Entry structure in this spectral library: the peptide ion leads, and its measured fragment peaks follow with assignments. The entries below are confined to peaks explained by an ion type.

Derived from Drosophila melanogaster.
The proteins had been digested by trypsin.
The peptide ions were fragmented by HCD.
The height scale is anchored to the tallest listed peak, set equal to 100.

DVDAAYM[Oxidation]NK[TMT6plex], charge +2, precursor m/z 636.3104
136.076,40 <imm(Y)>
159.077,14 <internal DA-CO>
187.072,33 <internal DA>
187.108,100 <a2>
207.113,8 <internal AY-CO>
215.103,57 <b2>
230.170,46 <intact tag>
235.108,4 <internal AY>
258.109,16 <internal DAA>
311.106,3 <internal YM[Oxidation]>
330.130,69 <b3>
376.276,29 <y1>
401.167,14 <b4>
472.205,4 <b5>
473.293,10 <y2-NH3>
490.320,55 <y2>
573.357,51 <y3-CH4SO>
736.421,53 <y4-CH4SO>
800.420,8 <y4>
807.458,24 <y5-CH4SO>
871.456,4 <y5>
878.497,5 <y6-CH4SO>
993.522,7 <y7-CH4SO>
ID confidence: 0.99

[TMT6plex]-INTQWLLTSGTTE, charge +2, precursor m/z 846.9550
145.061,6 <internal SG>
148.060,21 <y1>
159.076,5 <internal GT>
159.092,68 <imm(W)>
171.076,8 <internal TS-H2O>
185.092,14 <internal TT-H2O>
189.087,5 <internal TS>
203.103,7 <internal TT>
215.140,5 <internal LT>
228.098,10 <internal TSG-H2O>
230.170,40 <intact tag>
231.098,13 <y2-H2O>
246.109,5 <internal TSG>
249.108,19 <y2>
315.259,13 <a1>
343.254,21 <b1>
457.297,19 <b2>
530.350,13 <a3>
540.335,7 <b3-H2O>
558.345,23 <b3>
658.408,29 <a4>
668.394,6 <b4-H2O>
686.404,100 <b4>
844.490,21 <a5>
872.483,43 <b5>
957.573,7 <a6>
985.569,17 <b6>
ID confidence: 0.99

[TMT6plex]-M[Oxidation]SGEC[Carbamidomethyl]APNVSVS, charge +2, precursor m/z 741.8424
133.043,15 <imm(C(cam))>
187.108,20 <y2-H2O>
205.119,5 <y2>
230.170,10 <intact tag>
283.140,12 <internal APN>
311.172,16 <internal PNV>
377.206,7 <b1>
398.204,6 <internal PNVS>
464.238,6 <b2>
521.261,11 <b3>
586.305,17 <b4-CH4SO>
650.303,36 <b4>
746.335,44 <b5-CH4SO>
782.339,14 <a5>
810.334,58 <b5>
817.373,56 <b6-CH4SO>
853.376,31 <a6>
881.371,100 <b6>
1028.469,23 <b8-CH4SO>
1092.468,16 <b8>
ID confidence: 0.99

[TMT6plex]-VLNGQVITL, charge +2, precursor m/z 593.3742
132.102,8 <y1>
215.139,13 <y2-H2O>
230.170,100 <intact tag>
233.150,20 <y2>
301.244,32 <a1>
329.239,67 <b1>
442.323,44 <b2>
556.366,46 <b3>
613.388,44 <b4>
713.451,55 <a5>
724.419,9 <b5-NH3>
741.446,88 <b5>
ID confidence: 0.99